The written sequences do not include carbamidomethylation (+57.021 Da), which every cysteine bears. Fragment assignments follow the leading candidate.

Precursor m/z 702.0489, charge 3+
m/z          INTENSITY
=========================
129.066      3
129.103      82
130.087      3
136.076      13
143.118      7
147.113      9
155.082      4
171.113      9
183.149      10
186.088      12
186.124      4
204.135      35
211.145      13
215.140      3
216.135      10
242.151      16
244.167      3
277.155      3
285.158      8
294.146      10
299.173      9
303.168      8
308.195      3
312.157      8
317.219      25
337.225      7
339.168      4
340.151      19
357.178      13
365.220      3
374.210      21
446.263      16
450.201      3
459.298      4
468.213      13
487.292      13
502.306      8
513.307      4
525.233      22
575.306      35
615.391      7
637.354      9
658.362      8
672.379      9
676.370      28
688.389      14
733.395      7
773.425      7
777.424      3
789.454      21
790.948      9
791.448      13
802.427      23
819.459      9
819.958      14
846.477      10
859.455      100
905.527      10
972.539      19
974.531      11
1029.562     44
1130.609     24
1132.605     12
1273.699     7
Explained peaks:
y1	147.11
y2	204.14
y3	317.22
y4	446.26
y5	575.31
y6	688.39
y7	802.43
y8	859.46
y9	972.54
y10	1029.56
y11	1130.61
b3	303.17
b5	513.31
b6	676.37
b7	789.45
b8	846.48
b9	974.53
b11	1132.61
y1-18	129.10
y1-17	130.09
y2-18	186.12
b3-18	285.16
b6-18	658.36
int. LG-28	143.12
int. LG	171.11
int. PL-28	183.15
int. GQ	186.09
int. PL	211.15
int. SK	216.14
int. LY	277.16
int. LGQ	299.17
int. NIE-18	339.17
int. NIE	357.18
int. PLY	374.21
int. PLYL	487.29
int. KPLY	502.31
imm(Y)	136.08
Match: SSKPLYLGQTGLGNIEELGK
Confidence: 99%
PTMs: none
Calculated mass: 2103.1212 Da
Precursor mass error: +1.8 ppm
Share of listed intensity explained: 75%
Cleavages seen: 16 of 19
Organism: Homo sapiens
Residues the ladder does not order: S1-K3, P4-L5

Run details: Sample from Homo sapiens. The data were collected using HCD fragmentation.